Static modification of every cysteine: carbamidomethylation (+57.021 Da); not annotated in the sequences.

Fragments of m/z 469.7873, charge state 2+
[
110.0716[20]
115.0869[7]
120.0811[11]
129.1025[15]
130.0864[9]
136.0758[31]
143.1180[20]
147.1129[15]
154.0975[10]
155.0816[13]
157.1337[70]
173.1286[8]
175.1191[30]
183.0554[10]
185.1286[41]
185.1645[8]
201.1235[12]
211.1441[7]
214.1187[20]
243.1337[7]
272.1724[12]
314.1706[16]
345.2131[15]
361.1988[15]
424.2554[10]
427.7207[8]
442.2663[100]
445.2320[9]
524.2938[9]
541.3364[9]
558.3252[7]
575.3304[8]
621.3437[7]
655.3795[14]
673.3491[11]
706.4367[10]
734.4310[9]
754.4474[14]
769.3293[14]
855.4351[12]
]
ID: ALVNVPPTK
Estimated probability: 0.99
Other contenders: n/a
Molecular formula: C43H75N11O12; Mass error: +0.4 ppm; Backbone bonds with an ion: 6 of 8; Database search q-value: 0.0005
Identified fragments:
* 129.1025 = y1-18
* 130.0864 = y1-17
* 147.1129 = y1
* 157.1337 = a2
* 185.1286 = b2
* 214.1187 = internal VN
* 345.2131 = y3
* 424.2554 = y4-18
* 442.2663 = y4
* 541.3364 = y5
* 655.3795 = y6
* 754.4474 = y7

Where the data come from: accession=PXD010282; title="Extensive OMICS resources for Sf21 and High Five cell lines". The study's record names Spodoptera frugiperda and Trichoplusia ni. Recorded for this sample: strain: Sf21; material: cells; extract: tryptic peptides, high pH reversed-phase prefractionated; method: MaxQuant Andromeda peak list, HCD FTMS. The proteins had been digested by trypsin. The peak lists were processed by MaxQuant, which moves fragments of known charge to their 1+ m/z.